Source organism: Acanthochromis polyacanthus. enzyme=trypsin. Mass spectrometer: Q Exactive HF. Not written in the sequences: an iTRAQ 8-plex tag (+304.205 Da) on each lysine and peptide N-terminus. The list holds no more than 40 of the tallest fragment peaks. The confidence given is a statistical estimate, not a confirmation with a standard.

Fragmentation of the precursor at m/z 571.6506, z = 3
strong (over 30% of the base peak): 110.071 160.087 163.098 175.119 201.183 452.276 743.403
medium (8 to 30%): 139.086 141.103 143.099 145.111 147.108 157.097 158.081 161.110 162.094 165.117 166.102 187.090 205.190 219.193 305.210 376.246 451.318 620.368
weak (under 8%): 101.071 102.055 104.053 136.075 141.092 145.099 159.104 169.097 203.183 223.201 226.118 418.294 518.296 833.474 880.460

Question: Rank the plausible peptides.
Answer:
- FPAVNHPQTLER	0.99

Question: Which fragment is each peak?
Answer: 175.12 y1, 518.30 y4, 743.40 y6, 880.46 y7, 452.28 b1, 620.37 b3, 833.47 b5, 101.07 imm Q, 102.06 imm E, 110.07 imm H, 305.21 tag ion